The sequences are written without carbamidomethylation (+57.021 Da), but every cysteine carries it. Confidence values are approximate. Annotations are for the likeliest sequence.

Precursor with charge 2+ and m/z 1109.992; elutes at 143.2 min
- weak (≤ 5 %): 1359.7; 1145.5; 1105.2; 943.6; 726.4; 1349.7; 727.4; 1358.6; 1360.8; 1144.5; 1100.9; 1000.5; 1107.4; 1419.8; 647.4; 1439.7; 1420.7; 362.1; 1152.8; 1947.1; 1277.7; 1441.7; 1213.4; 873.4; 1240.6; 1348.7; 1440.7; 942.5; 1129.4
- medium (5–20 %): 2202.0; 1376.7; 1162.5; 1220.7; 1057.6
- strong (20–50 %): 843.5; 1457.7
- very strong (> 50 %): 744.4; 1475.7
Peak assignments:
mz,ion
744.4,y_7
1475.7,b_13
843.5,y_8
1457.7,b_13-H2O
1376.7,b_12
1162.5,b_10
1220.7,y_11
1057.6,y_10
1359.7,b_12-NH3
1145.5,b_10-NH3
726.4,y_7-H2O
1358.6,b_12-H2O
1360.8,b_12-NH3 isotope
1144.5,b_10-H2O
647.4,y_6
Call: GTFSMEFAQYDVVPGDLSQK (0.90)
Mods: none
Calculated monoisotopic mass: 2218.0252 Da
Bonds covered: 5 of 19
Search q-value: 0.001
Protein: Elongation factor G (fusA2, K0N8C1)
Position in protein: 659-678
Species: Desulfobacula toluolica
Residues the ladder does not order: G1-Q9, D11-V12, G15-K20

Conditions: The sample material stems from Desulfobacula toluolica Tol2. The study compares proteomes of the sulfate-reducing bacterium Desulfobacula toluolica Tol2 grown on different organic substrates, as part of a comparative proteogenomic analysis of six Desulfobacteraceae members. Soluble proteins were analysed by gel-free shotgun proteomics for each substrate condition. Recorded for this sample: strain: Tol2; material: cells. Digestion enzyme: trypsin. Acquired on Bruker Daltonics amaZon series. Fragment tolerance: 0.5 m/z.